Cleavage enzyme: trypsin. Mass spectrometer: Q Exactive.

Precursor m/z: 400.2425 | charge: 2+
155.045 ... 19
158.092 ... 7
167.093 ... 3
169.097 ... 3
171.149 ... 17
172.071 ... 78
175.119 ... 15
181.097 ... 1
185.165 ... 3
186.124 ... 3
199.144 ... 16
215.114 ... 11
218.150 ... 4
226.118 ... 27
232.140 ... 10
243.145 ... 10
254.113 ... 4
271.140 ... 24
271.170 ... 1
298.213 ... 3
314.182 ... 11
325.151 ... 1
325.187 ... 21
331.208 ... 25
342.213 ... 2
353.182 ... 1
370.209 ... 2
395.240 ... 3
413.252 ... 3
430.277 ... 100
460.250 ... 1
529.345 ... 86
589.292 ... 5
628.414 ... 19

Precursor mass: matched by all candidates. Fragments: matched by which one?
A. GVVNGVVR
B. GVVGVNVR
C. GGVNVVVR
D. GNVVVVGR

Answer D: GNVVVVGR.

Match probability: 99%
Labelled peaks: 430.277 y4 | 529.345 y5 | 172.071 b2 | 331.208 y3 | 271.140 b3 | 628.414 y6 | 155.045 b2-17 | 171.149 int VV-28 | 199.144 int VV | 175.119 y1 | 215.114 y2-17 | 314.182 y3-17 | 232.140 y2 | 243.145 a3 | 158.092 y1-17 | 254.113 b3-17 | 298.213 int VVV | 413.252 y4-17 | 370.209 b4 | 342.213 a4 | 353.182 b4-17